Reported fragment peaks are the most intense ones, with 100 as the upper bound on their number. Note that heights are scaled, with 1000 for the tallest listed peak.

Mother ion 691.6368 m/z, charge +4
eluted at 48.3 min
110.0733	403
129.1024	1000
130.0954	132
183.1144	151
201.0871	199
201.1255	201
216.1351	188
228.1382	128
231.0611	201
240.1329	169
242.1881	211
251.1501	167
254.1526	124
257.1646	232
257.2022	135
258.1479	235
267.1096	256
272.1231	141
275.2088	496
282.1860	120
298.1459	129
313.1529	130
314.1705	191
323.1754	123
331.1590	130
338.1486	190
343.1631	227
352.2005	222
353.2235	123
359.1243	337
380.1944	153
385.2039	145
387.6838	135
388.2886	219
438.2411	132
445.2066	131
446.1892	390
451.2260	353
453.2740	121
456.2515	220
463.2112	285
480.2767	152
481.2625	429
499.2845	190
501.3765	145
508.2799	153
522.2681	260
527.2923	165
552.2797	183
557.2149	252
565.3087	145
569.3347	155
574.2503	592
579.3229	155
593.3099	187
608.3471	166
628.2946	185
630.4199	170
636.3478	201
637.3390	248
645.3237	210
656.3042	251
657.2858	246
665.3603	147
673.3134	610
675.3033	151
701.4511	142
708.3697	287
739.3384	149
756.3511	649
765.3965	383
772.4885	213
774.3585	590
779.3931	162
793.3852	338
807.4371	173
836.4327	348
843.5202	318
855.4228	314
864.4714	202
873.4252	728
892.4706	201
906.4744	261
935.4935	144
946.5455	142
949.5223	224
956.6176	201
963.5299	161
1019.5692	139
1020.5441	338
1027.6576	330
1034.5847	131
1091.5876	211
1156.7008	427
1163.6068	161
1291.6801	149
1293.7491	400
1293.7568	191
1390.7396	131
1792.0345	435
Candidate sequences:
- SKDDQVTVVGAGVTLHEALAAAELLKK (99%)
Precursor mass error: +0.1 ppm
Matched intensity: 47%
Source protein: Transketolase (TKT, G1TAH7)
Location: 498-524
Species: Oryctolagus cuniculus
Order not fixed by the main ion series: S1-K2, G10-L15
Ions assigned: 275.2088 -> y2, 388.2886 -> y3, 501.3765 -> y4, 630.4199 -> y5, 701.4511 -> y6, 772.4885 -> y7, 843.5202 -> y8, 956.6176 -> y9, 1027.6576 -> y10, 1156.7008 -> y11, 1293.7491 -> y12, 1792.0345 -> y18, 216.1351 -> b2, 331.1590 -> b3, 446.1892 -> b4, 574.2503 -> b5, 673.3134 -> b6, 774.3585 -> b7, 387.6838 -> b7(2+), 873.4252 -> b8, 129.1024 -> y1-H2O, 313.1529 -> b3-H2O, 557.2149 -> b5-NH3, 756.3511 -> b7-H2O, 855.4228 -> b8-H2O, 645.3237 -> a6, 272.1231 -> int AAE, 314.1705 -> int EAL, 338.1486 -> int HEA, 343.1631 -> int DQV, 352.2005 -> int TLH, 380.1944 -> int LHE, 451.2260 -> int LHEA, 110.0733 -> Imm-H

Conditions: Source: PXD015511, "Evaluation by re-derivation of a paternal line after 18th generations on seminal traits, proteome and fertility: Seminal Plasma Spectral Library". The biological material was derived from Oryctolagus cuniculus. Experimental condition: strain: paternal line R; material: seminal plasma; extract: 1D SDS-PAGE gel slices, in-gel trypsin digest. Proteolysis was carried out with trypsin. Spectra were acquired on TripleTOF 5600.